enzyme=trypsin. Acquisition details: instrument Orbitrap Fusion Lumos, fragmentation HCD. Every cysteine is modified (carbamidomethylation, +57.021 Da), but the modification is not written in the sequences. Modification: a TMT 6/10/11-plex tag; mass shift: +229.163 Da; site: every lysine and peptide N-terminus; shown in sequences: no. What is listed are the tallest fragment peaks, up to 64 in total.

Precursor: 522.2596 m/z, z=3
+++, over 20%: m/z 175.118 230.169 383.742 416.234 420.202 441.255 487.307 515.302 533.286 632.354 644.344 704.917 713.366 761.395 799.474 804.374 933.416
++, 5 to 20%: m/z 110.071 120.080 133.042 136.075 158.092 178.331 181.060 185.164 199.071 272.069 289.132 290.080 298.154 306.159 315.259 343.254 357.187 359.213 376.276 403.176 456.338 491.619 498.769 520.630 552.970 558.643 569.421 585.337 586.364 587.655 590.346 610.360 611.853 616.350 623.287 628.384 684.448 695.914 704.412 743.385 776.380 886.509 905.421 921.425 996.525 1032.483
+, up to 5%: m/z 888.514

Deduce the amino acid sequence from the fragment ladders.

For precursor m/z 522.2596 and charge 3+: neutral mass 1563.757 Da.

For the y series, read from the C-terminus and start from water plus a proton (19.018):
y1 175.118: +156.100 = R
y2 306.159: +131.041 = M
y3 420.202: +114.043 = N
y4 533.286: +113.084 = L/I
y5 632.354: +99.068 = V
y6 761.395: +129.041 = E
y7 921.425: +160.030 = C(+57.02)
Delta mass, final y ion to intact peptide (MH+): 643.34 = a gap, not read here

With a proton (1.007) as the starting point, the b ladder from the N-terminus reads:
b1 359.213: +358.206 = E with the terminal +229.16
b2 416.234: +57.021 = G
b3 515.302: +99.068 = V
b4 644.344: +129.042 = E
b5 804.374: +160.030 = C(+57.02)
b6 933.416: +129.042 = E
b7 1032.483: +99.067 = V

The matched sequence, EGVECEVINMR, has a theoretical mass of 1563.759 Da. Note that the steps do not separate L from I.

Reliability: very strong, 99%
Marked peaks:
mz,ion
533.286,y4
515.302,b3
644.344,b4
632.354,y5
933.416,b6
416.234,b2
420.202,y3
175.118,y1
761.395,y6
487.307,a3
230.169,intact tag
804.374,b5
921.425,y7
133.042,imm. C(cam)
290.080,internal EC
905.421,a6
403.176,y3-NH3
616.350,a4
306.159,y2
743.385,y6-H2O
776.380,a5
359.213,b1
289.132,y2-NH3
1032.483,b7
158.092,y1-NH3
272.069,internal EC-H2O